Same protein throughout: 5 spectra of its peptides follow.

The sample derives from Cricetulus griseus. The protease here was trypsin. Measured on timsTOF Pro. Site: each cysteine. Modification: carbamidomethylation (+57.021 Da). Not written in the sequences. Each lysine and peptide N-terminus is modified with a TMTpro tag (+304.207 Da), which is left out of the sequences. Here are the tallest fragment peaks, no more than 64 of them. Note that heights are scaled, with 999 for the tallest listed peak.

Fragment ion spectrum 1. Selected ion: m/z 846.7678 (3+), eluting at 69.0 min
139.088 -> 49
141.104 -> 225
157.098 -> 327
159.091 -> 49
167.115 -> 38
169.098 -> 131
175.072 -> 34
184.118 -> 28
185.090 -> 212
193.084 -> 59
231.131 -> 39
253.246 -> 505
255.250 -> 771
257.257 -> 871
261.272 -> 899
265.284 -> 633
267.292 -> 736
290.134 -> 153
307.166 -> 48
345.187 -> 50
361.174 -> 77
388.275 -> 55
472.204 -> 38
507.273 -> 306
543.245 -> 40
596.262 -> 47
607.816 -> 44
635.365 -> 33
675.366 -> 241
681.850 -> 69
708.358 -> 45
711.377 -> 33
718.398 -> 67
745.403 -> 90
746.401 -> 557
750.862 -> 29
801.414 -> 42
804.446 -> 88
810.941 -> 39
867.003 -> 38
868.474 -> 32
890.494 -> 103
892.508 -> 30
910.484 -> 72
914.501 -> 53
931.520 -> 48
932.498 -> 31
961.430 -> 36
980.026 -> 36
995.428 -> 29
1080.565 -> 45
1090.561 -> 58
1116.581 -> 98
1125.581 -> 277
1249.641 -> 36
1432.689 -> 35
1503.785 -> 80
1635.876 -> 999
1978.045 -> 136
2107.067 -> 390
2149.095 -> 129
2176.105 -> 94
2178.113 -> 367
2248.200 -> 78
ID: SDPAAPASDSKPSSAEAAPSS
Certainty: high
Peak annotations: [(193.08, "y2"), (290.13, "y3"), (361.17, "y4"), (507.27, "b2"), (675.37, "b4"), (746.40, "b5"), (914.50, "b7"), (1635.88, "b11"), (910.48, "b13^2"), (1978.05, "b15"), (2107.07, "b16"), (2178.11, "b17"), (175.07, "y2-H2O"), (543.25, "y6-H2O"), (1080.57, "b17-H2O^2"), (1116.58, "b18-NH3^2"), (472.20, "int PSSAE"), (635.37, "int DSK"), (890.49, "int PASDSK")]

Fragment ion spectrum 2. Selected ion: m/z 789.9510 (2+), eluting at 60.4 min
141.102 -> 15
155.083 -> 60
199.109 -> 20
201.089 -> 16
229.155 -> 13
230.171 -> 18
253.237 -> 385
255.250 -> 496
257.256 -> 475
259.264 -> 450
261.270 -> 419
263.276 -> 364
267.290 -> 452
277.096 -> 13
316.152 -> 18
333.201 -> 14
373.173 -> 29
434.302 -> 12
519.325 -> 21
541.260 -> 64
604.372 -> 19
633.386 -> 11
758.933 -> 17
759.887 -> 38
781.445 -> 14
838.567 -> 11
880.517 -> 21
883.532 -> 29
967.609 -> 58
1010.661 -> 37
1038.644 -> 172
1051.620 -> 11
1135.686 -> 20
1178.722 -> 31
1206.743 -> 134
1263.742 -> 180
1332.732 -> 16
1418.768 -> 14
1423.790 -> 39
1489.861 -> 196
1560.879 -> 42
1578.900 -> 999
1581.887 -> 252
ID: KTEAPAGPEA
Certainty: high
Peak annotations: [(316.15, "y3"), (373.17, "y4"), (541.26, "y6"), (838.57, "b2"), (967.61, "b3"), (1038.64, "b4"), (1135.69, "b5"), (1206.74, "b6"), (1263.74, "b7"), (1489.86, "b9"), (201.09, "y2-H2O"), (781.45, "p-NH3^2"), (1578.90, "p")]

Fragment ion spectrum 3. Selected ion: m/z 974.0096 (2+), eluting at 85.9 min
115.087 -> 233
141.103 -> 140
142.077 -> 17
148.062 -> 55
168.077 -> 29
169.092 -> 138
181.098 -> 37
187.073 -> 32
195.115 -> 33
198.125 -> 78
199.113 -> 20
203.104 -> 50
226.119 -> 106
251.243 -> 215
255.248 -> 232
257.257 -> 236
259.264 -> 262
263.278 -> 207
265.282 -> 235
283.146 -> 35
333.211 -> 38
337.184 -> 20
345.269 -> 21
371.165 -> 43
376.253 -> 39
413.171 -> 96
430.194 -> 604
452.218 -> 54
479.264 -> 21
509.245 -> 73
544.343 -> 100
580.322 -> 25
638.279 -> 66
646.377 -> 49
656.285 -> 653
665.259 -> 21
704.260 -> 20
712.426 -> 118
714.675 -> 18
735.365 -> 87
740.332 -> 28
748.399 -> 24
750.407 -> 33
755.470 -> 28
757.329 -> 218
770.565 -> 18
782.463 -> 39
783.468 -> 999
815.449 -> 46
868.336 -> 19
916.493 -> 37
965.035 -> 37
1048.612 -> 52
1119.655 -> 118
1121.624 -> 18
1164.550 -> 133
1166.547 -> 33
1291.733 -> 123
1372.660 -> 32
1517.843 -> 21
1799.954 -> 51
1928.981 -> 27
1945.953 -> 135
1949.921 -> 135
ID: APAPAAPPAAATPEPQGE
Certainty: high
Peak annotations: [(148.06, "y1"), (430.19, "y4"), (656.29, "y6"), (757.33, "y7"), (1164.55, "y12"), (376.25, "b1"), (544.34, "b3"), (712.43, "b5"), (783.47, "b6"), (1048.61, "b9"), (1119.66, "b10"), (1291.73, "b12"), (1517.84, "b14"), (1799.95, "b17"), (187.07, "y2-H2O"), (413.17, "y4-NH3"), (638.28, "y6-H2O"), (755.47, "a6"), (195.12, "int PP"), (198.13, "int PQ-CO"), (226.12, "int PQ")]

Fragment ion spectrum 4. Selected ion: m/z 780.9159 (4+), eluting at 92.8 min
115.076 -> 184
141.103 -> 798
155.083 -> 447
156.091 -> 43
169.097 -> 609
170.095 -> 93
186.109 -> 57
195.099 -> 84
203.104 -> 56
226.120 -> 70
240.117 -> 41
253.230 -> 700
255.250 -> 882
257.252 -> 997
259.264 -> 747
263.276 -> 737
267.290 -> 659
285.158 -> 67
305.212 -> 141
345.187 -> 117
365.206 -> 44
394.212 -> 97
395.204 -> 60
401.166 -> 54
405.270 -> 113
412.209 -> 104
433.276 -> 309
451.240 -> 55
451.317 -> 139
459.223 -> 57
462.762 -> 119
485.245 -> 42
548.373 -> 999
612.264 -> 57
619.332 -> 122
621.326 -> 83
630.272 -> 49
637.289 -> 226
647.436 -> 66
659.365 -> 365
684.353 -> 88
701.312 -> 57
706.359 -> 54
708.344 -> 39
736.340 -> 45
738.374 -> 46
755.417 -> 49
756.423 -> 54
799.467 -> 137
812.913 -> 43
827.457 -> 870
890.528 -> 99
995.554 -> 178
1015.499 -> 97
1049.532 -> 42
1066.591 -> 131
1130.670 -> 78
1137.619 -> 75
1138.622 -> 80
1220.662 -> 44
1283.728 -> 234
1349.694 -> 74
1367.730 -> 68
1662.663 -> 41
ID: QPEPAPAAATEQEAAAPGPAAGGEVPK
Certainty: high
Peak annotations: [(451.32, "y1"), (548.37, "y2"), (647.44, "y3"), (890.53, "y6"), (1283.73, "y11"), (433.28, "b1"), (659.37, "b3"), (756.42, "b4"), (827.46, "b5"), (995.55, "b7"), (1066.59, "b8"), (1137.62, "b9"), (1367.73, "b11"), (1220.66, "b10-H2O"), (1349.69, "b11-H2O"), (405.27, "a1"), (799.47, "a5"), (226.12, "int APG"), (394.21, "int PGPAA"), (305.21, "tag ion"), (1138.62, "b9 iso1")]

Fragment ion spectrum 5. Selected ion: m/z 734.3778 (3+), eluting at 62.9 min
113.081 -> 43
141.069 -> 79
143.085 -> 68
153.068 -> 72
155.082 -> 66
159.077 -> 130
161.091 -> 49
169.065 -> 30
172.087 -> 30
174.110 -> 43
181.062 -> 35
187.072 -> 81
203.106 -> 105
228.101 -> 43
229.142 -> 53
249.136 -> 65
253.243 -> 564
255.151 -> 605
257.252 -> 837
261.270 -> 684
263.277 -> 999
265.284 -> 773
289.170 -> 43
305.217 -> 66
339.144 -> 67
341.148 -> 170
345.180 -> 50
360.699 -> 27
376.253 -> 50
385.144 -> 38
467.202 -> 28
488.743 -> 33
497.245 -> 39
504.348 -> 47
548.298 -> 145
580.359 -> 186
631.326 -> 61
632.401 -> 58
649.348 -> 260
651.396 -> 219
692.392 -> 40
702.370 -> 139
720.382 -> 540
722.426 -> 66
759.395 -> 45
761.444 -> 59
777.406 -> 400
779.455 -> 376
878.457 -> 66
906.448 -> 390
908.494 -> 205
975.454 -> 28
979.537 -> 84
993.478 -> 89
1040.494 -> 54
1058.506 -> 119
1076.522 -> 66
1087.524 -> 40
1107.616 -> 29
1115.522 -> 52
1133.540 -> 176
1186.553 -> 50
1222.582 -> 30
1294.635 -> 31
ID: AGDTAGESTGAAEGAAKE
Certainty: high
Peak annotations: [(580.36, "y2"), (651.40, "y3"), (722.43, "y4"), (779.46, "y5"), (908.49, "y6"), (979.54, "y7"), (376.25, "b1"), (548.30, "b3"), (649.35, "b4"), (720.38, "b5"), (777.41, "b6"), (906.45, "b7"), (993.48, "b8"), (1222.58, "b11"), (761.44, "y5-H2O"), (631.33, "b4-H2O"), (702.37, "b5-H2O"), (759.40, "b6-H2O"), (975.45, "b8-H2O"), (1076.52, "b9-H2O"), (1133.54, "b10-H2O"), (692.39, "a5"), (878.46, "a7"), (632.40, "int GAAK")]

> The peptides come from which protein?
Brain abundant, membrane attached signal protein 1 (LOC113833947, A0A8C2LTY0).

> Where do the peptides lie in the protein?
QPEPAPAAATEQEAAAPGPAAGGEVPK (100-126), AGDTAGESTGAAEGAAKE (127-144), KTEAPAGPEA (150-159), SDPAAPASDSKPSSAEAAPSS (161-181), APAPAAPPAAATPEPQGE (197-214).

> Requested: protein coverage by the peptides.
A total of 94 of 232 residues (41%).